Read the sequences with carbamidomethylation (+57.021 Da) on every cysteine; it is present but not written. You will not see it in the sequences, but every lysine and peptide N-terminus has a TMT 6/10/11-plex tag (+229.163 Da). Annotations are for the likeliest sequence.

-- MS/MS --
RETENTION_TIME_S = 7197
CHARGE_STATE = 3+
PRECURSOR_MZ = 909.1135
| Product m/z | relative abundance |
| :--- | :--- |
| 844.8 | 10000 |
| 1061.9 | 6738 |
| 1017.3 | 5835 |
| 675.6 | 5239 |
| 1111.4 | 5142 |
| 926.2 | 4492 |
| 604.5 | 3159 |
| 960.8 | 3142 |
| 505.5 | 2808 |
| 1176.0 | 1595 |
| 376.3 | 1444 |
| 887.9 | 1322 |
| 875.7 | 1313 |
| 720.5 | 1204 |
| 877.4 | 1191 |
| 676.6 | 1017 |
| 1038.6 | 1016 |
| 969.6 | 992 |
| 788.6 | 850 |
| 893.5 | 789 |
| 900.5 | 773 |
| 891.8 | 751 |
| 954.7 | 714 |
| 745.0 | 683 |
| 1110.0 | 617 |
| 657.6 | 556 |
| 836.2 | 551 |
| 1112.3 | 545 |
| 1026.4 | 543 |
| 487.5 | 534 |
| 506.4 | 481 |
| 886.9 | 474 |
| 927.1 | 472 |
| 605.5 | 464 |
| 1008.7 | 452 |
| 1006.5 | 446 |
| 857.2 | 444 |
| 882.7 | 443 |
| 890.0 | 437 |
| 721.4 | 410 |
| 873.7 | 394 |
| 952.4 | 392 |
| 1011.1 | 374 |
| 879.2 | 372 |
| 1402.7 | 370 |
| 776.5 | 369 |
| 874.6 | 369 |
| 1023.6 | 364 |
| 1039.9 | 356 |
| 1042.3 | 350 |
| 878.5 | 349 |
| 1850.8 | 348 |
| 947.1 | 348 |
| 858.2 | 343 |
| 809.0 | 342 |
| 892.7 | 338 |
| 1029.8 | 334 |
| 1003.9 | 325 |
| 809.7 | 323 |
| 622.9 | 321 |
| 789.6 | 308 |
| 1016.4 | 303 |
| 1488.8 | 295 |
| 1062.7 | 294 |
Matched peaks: y(1) (376.3), y(2) (505.5), y(3) (604.5), y(4) (675.6), y(5) (788.6), y(6) (875.7), y(7) (1038.6), y(13)(2+) (886.9), y(15)(2+) (1003.9), b(4) (720.5), b(6) (954.7), b(10) (1488.8), b(10)(2+) (745.0), b(11)(2+) (809.0), b(12)(2+) (844.8), b(13) (1850.8), b(13)(2+) (926.2), b(14)(2+) (969.6), b(15)(2+) (1026.4), b(16)(2+) (1061.9), b(17)(2+) (1111.4), b(18)(2+) (1176.0), y(2)-H2O (487.5), y(4)-H2O (657.6), y(13)-H2O(2+) (877.4), b(15)-H2O(2+) (1017.3), y(2) isotope (506.4), y(3) isotope (605.5), y(4) isotope (676.6), b(4) isotope (721.4)
Interpretation: LDYVSM[+15.9949]MCNEQAYSIAVEK 0.80; else LDYVSMM[+15.9949]CNEQAYSIAVEK 0.15

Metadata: Sampled organism(s): Mus musculus. The sample: strain: Diversity Outbred; material: heart; mixed in run: 10 mice of ages 6, 12 and 18 months, both sexes. For digestion, trypsin was used. The measurements used Orbitrap Fusion as the mass spectrometer and CID for fragmentation. Fragment masses are of low resolution, good to about 0.5 m/z.